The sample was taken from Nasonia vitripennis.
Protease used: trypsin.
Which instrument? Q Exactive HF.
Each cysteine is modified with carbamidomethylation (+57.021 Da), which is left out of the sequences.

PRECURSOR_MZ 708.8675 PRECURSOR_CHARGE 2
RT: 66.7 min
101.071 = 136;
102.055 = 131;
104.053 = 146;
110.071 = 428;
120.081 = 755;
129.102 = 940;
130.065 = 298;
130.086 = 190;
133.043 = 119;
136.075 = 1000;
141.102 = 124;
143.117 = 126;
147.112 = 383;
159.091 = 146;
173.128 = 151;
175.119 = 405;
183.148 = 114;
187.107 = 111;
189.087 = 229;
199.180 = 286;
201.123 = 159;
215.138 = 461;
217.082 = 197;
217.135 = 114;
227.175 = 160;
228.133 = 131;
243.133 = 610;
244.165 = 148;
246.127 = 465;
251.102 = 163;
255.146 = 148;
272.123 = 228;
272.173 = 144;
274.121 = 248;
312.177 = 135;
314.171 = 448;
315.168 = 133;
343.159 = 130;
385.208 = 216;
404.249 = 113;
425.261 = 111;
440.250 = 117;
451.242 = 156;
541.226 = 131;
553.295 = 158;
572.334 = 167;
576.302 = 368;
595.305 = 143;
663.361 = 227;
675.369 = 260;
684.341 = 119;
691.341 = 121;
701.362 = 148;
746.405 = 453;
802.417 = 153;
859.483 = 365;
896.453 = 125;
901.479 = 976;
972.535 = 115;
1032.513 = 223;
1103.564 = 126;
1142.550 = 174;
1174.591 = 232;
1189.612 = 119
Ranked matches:
1. IEAAMPLDQVMAK - 0.99
Mods: none
Molecular formula: C61H105N15O19S2
Theoretical neutral mass: 1415.7153 Da
Share of listed intensity explained: 41%
Bonds covered: 6 of 12
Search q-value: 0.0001
Observed mass: 1415.720 Da
Fragment annotation: 101.071: immonium Q, 102.055: immonium E, 104.053: immonium M, 129.102: y1-H2O, 130.086: y1-NH3, 147.112: y1, 201.123: y2-NH3, 215.138: a2, 243.133: b2, 272.123: int. EAA, 274.121: int. AAM, 314.171: b3, 343.159: int. DQV, 385.208: b4, 451.242: y8²⁺, 553.295: int. PLDQV, 684.341: int. PLDQVM, 691.341: y6, 901.479: y8, 1032.513: y9, 1103.564: y10, 1174.591: y11